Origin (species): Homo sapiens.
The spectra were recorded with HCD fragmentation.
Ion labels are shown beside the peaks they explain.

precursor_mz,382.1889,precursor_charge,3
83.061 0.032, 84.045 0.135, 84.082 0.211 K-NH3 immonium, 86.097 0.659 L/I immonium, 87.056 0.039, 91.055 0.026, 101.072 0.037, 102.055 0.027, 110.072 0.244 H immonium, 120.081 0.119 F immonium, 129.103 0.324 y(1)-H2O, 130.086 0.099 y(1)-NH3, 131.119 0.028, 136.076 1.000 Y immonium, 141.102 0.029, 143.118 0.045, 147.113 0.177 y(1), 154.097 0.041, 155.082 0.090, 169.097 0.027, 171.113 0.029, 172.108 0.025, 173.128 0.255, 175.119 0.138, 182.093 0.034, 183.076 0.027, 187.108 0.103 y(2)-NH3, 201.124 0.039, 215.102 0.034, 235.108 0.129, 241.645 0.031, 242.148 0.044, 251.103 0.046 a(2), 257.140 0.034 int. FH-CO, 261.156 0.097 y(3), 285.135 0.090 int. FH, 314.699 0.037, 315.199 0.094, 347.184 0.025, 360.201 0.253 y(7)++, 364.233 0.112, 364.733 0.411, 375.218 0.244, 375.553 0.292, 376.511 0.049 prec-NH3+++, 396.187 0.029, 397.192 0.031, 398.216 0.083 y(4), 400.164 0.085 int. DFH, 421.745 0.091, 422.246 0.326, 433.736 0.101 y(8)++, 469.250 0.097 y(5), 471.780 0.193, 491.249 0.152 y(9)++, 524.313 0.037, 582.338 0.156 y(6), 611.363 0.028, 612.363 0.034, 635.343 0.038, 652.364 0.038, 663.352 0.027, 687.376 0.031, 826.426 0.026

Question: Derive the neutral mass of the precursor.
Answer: Multiplying (m/z − 1.00728) by 3 gives a neutral mass of 1143.545 Da.

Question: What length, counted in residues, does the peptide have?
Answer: Number of residues: 10.

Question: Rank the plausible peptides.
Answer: YDFHLAHGGK (firm, 99%)

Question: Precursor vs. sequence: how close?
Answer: By calculation the m/z is 382.1893, which means an error of -1.1 ppm.

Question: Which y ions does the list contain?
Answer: y1, y3, y4, y5, y6, y7, y8 and y9.

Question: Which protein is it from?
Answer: Aminomethyltransferase, mitochondrial (AMT, P48728), residues 39 to 48.